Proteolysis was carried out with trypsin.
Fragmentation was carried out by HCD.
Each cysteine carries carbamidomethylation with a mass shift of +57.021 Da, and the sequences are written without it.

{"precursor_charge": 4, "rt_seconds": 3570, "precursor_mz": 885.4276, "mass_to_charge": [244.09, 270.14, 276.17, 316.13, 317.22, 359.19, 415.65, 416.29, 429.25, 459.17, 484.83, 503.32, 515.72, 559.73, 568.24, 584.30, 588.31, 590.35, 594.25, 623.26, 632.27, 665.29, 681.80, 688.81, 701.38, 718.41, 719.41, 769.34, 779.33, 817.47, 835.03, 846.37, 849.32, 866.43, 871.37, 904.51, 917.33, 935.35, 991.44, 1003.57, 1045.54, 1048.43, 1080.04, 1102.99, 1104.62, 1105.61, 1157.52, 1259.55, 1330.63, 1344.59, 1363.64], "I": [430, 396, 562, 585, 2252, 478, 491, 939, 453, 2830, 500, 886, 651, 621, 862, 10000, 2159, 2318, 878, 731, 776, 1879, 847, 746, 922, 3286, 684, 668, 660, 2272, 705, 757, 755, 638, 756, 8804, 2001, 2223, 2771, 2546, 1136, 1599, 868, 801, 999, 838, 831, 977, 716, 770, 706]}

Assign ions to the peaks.
317.22 y3 | 416.29 y4 | 503.32 y5 | 590.35 y6 | 718.41 y7 | 817.47 y8 | 904.51 y9 | 1003.57 y10 | 1104.62 y11 | 1045.54 y20++ | 459.17 b4 | 935.35 b10 | 1048.43 b11 | 568.24 b12++ | 632.27 b13++ | 681.80 b14++ | 1102.99 b22++ | 769.34 b23+++ | 701.38 y7-NH3 | 1080.04 y21-H2O++ | 415.65 b9-H2O++ | 917.33 b10-H2O | 515.72 b11-H2O++ | 623.26 b13-H2O++ | 1344.59 b14-H2O | 1259.55 b25-H2O++ | 244.09 int(DQ)

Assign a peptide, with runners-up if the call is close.
M[+15.9949]SHSSSGSASLSQVSPGKETDQTETVSVQSSVLGK, confident

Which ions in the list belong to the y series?
y3, y4, y5, y6, y7, y8, y9, y10, y11 and y20.